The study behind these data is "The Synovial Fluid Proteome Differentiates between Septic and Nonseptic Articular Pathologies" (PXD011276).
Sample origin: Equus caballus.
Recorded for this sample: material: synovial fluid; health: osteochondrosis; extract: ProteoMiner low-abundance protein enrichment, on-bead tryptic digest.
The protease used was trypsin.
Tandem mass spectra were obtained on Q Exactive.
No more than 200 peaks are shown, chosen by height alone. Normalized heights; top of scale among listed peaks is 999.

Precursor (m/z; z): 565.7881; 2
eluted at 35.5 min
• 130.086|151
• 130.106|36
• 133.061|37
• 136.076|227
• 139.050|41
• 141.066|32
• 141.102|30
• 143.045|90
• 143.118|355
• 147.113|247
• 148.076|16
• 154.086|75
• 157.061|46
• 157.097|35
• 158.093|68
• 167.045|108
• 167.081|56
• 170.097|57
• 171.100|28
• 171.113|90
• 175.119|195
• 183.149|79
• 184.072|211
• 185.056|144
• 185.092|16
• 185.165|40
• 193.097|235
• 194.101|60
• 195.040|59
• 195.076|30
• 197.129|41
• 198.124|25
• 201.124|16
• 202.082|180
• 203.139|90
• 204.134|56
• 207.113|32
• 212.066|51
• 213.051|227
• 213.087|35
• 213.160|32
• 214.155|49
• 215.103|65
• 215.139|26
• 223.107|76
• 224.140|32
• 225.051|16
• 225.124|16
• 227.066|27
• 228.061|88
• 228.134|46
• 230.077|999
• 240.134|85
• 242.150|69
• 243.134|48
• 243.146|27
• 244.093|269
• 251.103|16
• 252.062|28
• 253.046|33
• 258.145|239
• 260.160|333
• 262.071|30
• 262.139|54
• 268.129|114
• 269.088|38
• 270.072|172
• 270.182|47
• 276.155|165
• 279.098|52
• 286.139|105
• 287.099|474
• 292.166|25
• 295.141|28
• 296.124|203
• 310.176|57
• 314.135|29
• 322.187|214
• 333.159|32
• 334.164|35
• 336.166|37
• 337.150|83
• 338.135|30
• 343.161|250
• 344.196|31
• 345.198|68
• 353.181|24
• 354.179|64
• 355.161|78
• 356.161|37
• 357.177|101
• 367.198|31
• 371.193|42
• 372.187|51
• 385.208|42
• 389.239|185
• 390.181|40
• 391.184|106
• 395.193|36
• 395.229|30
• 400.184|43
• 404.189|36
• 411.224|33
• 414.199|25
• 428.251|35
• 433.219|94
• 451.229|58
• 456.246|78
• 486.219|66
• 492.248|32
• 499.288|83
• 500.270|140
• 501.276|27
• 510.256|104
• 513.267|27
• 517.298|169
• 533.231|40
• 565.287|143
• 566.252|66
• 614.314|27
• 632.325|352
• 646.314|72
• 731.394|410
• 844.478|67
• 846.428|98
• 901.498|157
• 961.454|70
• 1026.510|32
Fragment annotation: 130.086 (y1-NH3), 143.118 (internal-GL-CO), 147.113 (y1), 171.113 (internal-GL), 185.165 (internal-LV-CO), 202.082 (a2), 212.066 (b2-H2O), 213.051 (b2-NH3), 213.160 (internal-LV), 214.155 (internal-QL-CO), 215.103 (internal-VD), 215.139 (internal-LE-CO), 225.124 (internal-LE-H2O), 230.077 (b2), 242.150 (internal-QL), 243.134 (internal-LE), 244.093 (internal-DQ), 258.145 (y2-H2O), 269.088 (b3-H2O), 270.072 (b3-NH3), 270.182 (internal-GLV), 276.155 (y2), 286.139 (internal-DGL), 287.099 (b3), 343.161 (internal-VDQ), 353.181 (internal-QLE-H2O), 357.177 (internal-DQL), 371.193 (internal-QLE), 372.187 (a4), 385.208 (internal-DGLV), 389.239 (y3), 400.184 (b4), 456.246 (internal-LVDQ), 486.219 (internal-DQLE), 499.288 (y4-H2O), 500.270 (y4-NH3), 501.276 (y4-NH3 M+1), 517.298 (y4), 614.314 (y5-H2O), 632.325 (y5), 731.394 (y6), 844.478 (y7), 901.498 (y8)
Possible identities:
1) NDGLVDQLEK (99%)
Modifications: none
Chemical formula: C47H79N13O19
Error: +0.1 ppm
Intensity explained: 54%
Cleavages seen: 8 of 9
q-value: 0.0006
Protein match: Serpin family D member 1 (SERPIND1, F7BM31)
Protein positions: 20-29
Organism: Equus caballus
Observed mass: 1129.562 Da
Peptide ends: one end was not made by the enzyme
Stretches of unproven order: N1-D2